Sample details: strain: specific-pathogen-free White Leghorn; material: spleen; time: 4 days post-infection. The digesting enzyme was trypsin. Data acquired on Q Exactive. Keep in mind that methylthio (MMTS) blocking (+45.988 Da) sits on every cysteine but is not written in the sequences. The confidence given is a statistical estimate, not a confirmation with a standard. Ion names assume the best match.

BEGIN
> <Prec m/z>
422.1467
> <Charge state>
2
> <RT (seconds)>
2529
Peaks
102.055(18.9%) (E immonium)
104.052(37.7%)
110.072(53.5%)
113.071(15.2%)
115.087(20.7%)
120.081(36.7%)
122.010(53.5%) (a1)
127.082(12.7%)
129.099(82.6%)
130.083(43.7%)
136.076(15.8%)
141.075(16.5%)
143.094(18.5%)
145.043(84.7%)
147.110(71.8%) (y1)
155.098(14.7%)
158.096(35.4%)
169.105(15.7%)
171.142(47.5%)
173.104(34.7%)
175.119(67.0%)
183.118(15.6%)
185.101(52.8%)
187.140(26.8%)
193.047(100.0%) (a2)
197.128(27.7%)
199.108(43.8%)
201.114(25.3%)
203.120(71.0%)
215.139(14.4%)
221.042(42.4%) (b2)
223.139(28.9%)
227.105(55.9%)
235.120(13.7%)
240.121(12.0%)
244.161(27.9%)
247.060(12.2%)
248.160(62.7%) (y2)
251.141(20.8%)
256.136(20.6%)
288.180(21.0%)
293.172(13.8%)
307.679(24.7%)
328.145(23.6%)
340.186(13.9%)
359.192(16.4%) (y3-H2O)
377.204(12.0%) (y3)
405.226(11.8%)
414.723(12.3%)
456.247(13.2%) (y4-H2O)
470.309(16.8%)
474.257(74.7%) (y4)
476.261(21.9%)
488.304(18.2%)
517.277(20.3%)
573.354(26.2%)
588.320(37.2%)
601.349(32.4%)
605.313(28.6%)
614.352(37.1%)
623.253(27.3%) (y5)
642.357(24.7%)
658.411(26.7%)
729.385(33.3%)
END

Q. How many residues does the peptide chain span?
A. 7 amino acid residues.

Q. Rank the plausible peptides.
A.
  CACPETK, 0.98